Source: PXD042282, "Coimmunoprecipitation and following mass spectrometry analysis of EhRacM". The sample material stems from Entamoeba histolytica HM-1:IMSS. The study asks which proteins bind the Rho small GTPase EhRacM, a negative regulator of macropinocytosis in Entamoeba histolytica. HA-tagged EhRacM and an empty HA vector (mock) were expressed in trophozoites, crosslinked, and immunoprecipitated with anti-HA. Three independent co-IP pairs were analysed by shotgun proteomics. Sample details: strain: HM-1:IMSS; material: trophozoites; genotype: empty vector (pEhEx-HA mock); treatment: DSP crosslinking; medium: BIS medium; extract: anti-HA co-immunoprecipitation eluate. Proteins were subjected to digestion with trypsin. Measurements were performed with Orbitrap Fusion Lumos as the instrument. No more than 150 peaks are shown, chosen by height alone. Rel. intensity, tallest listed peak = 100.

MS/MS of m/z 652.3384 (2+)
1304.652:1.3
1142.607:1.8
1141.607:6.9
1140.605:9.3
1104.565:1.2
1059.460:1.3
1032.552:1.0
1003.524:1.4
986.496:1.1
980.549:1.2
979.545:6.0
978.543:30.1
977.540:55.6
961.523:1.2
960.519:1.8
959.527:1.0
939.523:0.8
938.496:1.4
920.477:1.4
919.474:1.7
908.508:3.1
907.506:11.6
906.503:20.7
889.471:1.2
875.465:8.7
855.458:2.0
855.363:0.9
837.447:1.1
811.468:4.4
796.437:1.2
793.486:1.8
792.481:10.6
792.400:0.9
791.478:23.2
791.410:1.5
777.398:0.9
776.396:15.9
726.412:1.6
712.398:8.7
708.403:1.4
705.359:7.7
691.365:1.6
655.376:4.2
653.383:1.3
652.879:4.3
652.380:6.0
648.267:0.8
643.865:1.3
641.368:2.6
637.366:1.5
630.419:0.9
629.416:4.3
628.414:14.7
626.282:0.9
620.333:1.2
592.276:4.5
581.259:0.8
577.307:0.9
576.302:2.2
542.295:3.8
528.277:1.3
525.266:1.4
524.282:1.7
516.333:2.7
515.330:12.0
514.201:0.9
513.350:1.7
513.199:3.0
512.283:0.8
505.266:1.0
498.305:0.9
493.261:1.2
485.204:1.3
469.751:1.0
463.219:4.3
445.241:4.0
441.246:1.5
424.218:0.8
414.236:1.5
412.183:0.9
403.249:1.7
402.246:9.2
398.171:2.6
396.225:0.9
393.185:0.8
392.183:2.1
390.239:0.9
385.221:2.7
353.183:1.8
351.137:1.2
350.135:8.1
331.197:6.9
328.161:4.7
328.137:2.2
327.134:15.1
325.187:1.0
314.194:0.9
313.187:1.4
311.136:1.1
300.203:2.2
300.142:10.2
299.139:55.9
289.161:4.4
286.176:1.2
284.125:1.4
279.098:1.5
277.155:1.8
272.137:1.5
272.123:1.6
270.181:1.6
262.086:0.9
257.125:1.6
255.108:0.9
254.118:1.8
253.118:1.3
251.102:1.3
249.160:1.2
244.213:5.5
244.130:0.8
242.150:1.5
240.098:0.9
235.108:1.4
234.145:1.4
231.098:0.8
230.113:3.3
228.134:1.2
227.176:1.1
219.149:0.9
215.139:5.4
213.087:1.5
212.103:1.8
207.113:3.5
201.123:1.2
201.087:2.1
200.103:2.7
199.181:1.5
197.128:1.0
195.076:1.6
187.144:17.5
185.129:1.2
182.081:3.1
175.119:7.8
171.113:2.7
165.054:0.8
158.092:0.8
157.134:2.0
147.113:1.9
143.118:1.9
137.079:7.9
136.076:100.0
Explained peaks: 175.119 -> y1 +R, 289.161 -> y2 +N, 402.246 -> y3 +L, 515.330 -> y4 +I, 628.414 -> y5 +L, 791.478 -> y6 +Y, 906.503 -> y7 +D, 977.540 -> y8 +A, 1140.605 -> y9 +Y, 327.134 -> b2 +YY, 398.171 -> b3 +A, 513.199 -> b4 +D, 158.092 -> y1-NH3, 272.137 -> y2-NH3, 385.221 -> y3-NH3, 498.305 -> y4-NH3, 889.471 -> y7-NH3, 445.241 -> y7-NH3++, 959.527 -> y8-H2O, 960.519 -> y8-NH3, 299.139 -> a2, 485.204 -> a4, 199.181 -> int(LI-CO), 207.113 -> int(YA-CO), 227.176 -> int(LI), 228.134 -> int(LN), 235.108 -> int(YA), 249.160 -> int(YL-CO), 251.102 -> int(DY-CO), 277.155 -> int(YL), 279.098 -> int(DY), 350.135 -> int(YAD), 390.239 -> int(YLI), 392.183 -> int(DYL), 463.219 -> int(ADYL), 505.266 -> int(DYLI), 136.076 -> immonium Y, 137.079 -> immonium Y isotope, 300.142 -> a2 isotope, 328.137 -> b2 isotope, 351.137 -> int(YAD) isotope, 393.185 -> int(DYL) isotope, 403.249 -> y3 isotope, 514.201 -> b4 isotope, 516.333 -> y4 isotope, 629.416 -> y5 isotope, 630.419 -> y5 2nd isotope, 792.481 -> y6 isotope, 793.486 -> y6 2nd isotope, 907.506 -> y7 isotope, 908.508 -> y7 2nd isotope, 961.523 -> y8-NH3 isotope, 978.543 -> y8 isotope, 979.545 -> y8 2nd isotope, 980.549 -> y8 3rd isotope, 1141.607 -> y9 isotope, 1142.607 -> y9 2nd isotope
Sequence: YYADYLILNR
Assignment confidence: confident, 99%
PTMs: none | Elemental formula: C62H90N14O17 | Theoretical neutral mass: 1302.6608 Da | Mass error: +1.1 ppm | Protein: Uncharacterized protein (EHI_059830, C4M342) | Measured neutral mass: 1302.662 Da | Order not fixed by the main ion series: none